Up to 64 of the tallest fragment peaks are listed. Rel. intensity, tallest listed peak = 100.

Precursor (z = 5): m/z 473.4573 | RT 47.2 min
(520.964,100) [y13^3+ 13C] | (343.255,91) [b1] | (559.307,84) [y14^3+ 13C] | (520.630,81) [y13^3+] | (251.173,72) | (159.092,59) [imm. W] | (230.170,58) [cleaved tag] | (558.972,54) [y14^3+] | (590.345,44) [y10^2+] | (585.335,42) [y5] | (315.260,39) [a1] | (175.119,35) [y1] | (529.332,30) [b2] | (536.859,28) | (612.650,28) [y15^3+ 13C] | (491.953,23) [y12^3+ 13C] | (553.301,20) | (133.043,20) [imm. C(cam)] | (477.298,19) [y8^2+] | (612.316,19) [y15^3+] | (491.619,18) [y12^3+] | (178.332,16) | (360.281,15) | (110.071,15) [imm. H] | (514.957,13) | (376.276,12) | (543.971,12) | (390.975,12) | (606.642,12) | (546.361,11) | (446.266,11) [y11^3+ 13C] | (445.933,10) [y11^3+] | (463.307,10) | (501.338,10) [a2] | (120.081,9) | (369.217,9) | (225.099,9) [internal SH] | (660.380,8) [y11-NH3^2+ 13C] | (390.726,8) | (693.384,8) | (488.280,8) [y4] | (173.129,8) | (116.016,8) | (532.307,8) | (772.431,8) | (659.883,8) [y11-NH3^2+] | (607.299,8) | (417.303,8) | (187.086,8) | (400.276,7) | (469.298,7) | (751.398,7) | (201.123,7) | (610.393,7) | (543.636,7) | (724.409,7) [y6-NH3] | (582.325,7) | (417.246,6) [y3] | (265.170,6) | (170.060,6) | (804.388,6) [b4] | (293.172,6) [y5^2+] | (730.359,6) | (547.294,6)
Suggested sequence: (tmt)-LWC(cam)N(deam)SHRPELVRPALER (confidence 98%)
Formula: C101[13C]4H168N31[15N]O28S; Precursor error: -1.3 ppm; Share of listed intensity explained: 71%; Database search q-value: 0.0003; Neutral mass: 2362.250 Da

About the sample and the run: Sampled organism(s): Homo sapiens. Experimental condition: material: cultured cells. Enzymatic digestion was performed using trypsin. Acquisition: HCD on Orbitrap Fusion Lumos.